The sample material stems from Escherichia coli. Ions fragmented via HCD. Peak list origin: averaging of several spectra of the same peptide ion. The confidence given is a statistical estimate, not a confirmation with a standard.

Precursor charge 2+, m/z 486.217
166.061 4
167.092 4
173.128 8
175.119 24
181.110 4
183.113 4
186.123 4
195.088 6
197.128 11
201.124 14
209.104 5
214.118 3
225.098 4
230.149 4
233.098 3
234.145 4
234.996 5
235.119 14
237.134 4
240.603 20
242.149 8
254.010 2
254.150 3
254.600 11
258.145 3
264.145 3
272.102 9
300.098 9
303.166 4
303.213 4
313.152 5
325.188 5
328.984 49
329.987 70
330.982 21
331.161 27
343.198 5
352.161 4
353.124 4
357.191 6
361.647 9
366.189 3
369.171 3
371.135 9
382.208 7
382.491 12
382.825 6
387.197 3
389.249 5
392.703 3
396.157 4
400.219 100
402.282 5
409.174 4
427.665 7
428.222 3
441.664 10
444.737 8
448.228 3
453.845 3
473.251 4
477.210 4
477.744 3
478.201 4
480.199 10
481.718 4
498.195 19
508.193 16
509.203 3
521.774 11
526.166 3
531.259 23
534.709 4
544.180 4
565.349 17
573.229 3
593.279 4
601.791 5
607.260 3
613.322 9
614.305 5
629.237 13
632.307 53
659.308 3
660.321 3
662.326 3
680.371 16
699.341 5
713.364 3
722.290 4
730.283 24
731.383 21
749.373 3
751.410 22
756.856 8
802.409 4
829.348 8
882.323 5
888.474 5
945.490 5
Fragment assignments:
234.145  y2
242.149  b3
303.166  y3-H3PO4
325.188  b4-H2O
343.198  b4
366.189  y7-H3PO4^2+
400.219  y4-H3PO4
477.210  parent-H2O^2+
498.195  y4
531.259  y5-H3PO4
629.237  y5
632.307  y6-H3PO4
730.283  y6
731.383  y7-H3PO4
802.409  y8-H3PO4
829.348  y7
Candidate sequences:
1) AAVTMPS[+79.9663]SK	0.85
2) AAVTMPSS[+79.9663]K	0.15
Modified residues: phosphorylation on S7 | Share of listed intensity explained: 31% | Backbone bonds with an ion: 5 of 8 | Species: Escherichia coli